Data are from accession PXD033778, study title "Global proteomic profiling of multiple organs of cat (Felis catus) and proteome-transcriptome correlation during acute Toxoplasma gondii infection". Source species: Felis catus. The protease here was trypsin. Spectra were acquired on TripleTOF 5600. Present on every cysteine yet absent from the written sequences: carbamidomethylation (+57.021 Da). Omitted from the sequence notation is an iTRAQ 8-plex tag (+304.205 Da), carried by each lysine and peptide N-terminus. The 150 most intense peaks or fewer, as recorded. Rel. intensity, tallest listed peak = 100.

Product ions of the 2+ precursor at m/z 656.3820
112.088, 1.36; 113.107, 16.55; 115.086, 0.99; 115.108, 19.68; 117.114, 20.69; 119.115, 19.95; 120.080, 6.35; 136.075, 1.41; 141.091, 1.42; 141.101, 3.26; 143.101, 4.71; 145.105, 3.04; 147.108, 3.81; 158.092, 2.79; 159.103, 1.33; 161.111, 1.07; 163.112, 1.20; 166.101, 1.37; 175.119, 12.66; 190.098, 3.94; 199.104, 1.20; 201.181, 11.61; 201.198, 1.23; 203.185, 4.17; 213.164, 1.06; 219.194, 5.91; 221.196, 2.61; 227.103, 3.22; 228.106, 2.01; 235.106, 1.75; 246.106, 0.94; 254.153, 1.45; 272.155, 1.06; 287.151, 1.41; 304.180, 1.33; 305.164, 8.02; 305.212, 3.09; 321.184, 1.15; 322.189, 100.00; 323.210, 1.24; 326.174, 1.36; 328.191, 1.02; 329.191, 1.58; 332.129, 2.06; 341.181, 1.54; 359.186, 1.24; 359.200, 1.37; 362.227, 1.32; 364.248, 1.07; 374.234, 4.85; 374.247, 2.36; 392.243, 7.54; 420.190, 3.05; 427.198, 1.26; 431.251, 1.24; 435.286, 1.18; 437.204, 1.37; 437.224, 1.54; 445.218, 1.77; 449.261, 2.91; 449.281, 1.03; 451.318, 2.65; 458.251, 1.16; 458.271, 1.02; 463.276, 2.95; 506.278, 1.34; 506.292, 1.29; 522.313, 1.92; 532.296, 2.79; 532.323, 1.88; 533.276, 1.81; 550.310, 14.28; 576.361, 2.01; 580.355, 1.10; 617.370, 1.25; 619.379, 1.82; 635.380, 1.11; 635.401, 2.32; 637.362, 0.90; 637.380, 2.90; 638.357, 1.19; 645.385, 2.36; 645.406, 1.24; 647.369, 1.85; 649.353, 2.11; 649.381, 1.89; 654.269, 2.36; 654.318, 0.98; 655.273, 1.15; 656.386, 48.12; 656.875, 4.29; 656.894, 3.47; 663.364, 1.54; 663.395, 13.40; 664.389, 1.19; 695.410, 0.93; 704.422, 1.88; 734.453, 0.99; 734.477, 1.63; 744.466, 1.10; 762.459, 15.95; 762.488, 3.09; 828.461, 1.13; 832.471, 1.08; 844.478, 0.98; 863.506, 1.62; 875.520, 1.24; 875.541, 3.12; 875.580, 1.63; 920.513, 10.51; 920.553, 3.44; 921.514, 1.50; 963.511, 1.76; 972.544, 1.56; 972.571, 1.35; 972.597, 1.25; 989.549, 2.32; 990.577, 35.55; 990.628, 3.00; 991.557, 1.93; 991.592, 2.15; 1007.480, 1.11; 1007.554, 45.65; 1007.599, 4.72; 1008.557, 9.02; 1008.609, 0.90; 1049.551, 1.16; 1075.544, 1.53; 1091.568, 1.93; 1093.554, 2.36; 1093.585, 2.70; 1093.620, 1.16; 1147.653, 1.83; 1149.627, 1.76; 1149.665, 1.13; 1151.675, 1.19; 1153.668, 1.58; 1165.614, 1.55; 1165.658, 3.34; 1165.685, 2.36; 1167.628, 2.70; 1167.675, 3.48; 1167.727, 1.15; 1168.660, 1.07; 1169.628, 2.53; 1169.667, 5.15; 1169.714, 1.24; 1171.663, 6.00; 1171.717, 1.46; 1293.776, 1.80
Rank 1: SGTLVIDFR, 99%
Theoretical neutral mass: 1310.7501 Da
Mass error: -0.5 ppm
Share of listed intensity explained: 50%
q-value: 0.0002
Protein: Neurofascin (NFASC, A0ABI7YDU5)
Taxon: Felis catus
Measured neutral mass: 1310.749 Da
Order taken from the database: none
Fragment matches:
113.107	reporter ion
115.108	reporter ion
117.114	reporter ion
119.115	reporter ion
158.092	y1-NH3
175.119	y1
305.164	y2-NH3
305.212	whole tag
322.189	y2
364.248	a1
392.243	b1
420.190	y3-NH3
431.251	b2-H2O
437.204	y3
449.261	b2
522.313	a3
532.296	b3-H2O
533.276	y4-NH3
550.310	b3
635.401	a4
645.385	b4-H2O
647.369	precursor-H2O²⁺
649.353	y5
663.395	b4
744.466	b5-H2O
762.459	b5
863.506	y7
875.541	b6
920.513	y8
921.514	y8 iso1
972.571	b7-H2O
990.577	b7